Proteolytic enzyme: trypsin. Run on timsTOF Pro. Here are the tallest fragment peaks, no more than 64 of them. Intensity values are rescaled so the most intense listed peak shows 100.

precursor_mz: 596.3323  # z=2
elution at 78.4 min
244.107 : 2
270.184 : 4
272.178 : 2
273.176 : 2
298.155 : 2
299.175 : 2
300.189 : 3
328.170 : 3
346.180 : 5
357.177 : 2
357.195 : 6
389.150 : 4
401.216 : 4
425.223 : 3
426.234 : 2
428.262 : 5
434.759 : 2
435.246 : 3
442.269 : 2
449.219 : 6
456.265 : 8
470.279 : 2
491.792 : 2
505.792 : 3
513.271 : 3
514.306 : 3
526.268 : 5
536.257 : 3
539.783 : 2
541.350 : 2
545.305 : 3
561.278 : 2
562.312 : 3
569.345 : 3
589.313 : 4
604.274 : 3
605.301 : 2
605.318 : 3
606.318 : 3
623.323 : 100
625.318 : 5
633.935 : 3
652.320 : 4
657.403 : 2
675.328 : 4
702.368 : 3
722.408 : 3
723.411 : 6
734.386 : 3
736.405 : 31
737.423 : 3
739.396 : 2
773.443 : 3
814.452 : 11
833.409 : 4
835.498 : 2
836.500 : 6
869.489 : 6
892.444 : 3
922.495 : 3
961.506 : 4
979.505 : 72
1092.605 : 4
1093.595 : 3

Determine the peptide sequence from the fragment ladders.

Precursor at m/z 596.3323 and 2+, hence neutral mass 1190.650 Da.

From a start of water plus a proton (19.018), the y ions read from the C-terminal end:
y? 425.223: +406.205 = residues not identified by this step
y? 526.268: +101.045 = T
y? 623.323: +97.055 = P
y? 736.405: +113.082 = L/I
y? 922.495: +186.090 = W
y? 979.505: +57.010 = G
y? 1092.605: +113.100 = L/I
MH+ exceeds the last y ion by 99.05, corresponding to V

Series: b; read from: N-terminus; start: a proton (1.007):
b? 270.184: +269.177 = possibly L/I + R
b? 456.265: +186.081 = W
b? 569.345: +113.080 = L/I

That gives VLGWLPT[406.205]; these steps do not settle the rest. L = Leu or Ile.

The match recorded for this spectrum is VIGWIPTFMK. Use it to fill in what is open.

Gap 406.205 -> FMK (406.204)
Calculated mass 1190.652 Da; observed 1190.650 Da.

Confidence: near certain
Peaks accounted for: 244.107 internal GW | 270.184 b(3)+ | 346.180 internal PTF | 357.195 internal IGW | 425.223 y(3)+ | 456.265 b(4)+ | 470.279 internal IGWI | 526.268 y(4)+ | 541.350 a(5)+ | 569.345 b(5)+ | 605.318 y(5)-H2O+ | 623.323 y(5)+ | 736.405 y(6)+ | 922.495 y(7)+ | 961.506 y(8)-H2O+ | 979.505 y(8)+ | 1092.605 y(9)+